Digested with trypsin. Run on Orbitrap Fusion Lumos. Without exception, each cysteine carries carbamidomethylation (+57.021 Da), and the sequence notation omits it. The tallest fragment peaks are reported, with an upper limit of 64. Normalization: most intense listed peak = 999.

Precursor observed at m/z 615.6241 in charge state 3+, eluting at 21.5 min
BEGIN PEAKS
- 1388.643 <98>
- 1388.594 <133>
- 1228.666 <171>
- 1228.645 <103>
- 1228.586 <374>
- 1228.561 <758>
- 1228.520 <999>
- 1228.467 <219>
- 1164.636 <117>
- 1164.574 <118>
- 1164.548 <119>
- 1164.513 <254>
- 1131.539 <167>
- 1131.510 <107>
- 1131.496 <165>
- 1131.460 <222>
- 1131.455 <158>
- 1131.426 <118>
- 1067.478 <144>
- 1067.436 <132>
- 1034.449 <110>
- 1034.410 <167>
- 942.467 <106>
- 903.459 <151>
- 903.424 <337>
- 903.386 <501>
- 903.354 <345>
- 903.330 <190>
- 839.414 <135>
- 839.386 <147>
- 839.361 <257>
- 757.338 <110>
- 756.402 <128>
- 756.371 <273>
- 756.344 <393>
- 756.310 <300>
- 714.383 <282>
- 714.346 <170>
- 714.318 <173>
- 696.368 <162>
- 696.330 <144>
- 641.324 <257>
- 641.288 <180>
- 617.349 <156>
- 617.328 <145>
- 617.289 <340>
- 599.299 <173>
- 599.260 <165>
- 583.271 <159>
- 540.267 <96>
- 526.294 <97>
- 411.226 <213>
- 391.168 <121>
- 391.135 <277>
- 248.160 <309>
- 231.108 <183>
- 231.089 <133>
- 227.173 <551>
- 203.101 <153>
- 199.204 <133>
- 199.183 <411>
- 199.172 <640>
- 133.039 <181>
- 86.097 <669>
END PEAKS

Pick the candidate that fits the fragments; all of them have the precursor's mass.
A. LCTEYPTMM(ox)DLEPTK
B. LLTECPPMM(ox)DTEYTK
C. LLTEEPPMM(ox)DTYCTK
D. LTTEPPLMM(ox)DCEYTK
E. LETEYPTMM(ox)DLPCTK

LLTECPPMM(ox)DTEYTK, listed as B.

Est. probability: 0.95
Fragment ions:
| m/z | ion |
|---|---|
| 1228.520 | y10 |
| 86.097 | L/I immonium |
| 227.173 | b2 |
| 903.386 | y7 |
| 199.183 | a2 |
| 756.344 | y6 |
| 617.289 | b5 |
| 248.160 | y2 |
| 641.324 | y5 |
| 1164.513 | y10-CH4SO |
| 1131.460 | y9 |
| 411.226 | y3 |
| 599.299 | b5-H2O |
| 714.346 | b6 |
| 1034.410 | y8 |
| 839.386 | y7-CH4SO |
| 1067.478 | y9-CH4SO |
| 696.330 | b6-H2O |
| 1388.594 | y11 |
| 757.338 | y6 iso1 |
| 942.467 | b8 |
| 540.267 | y4 |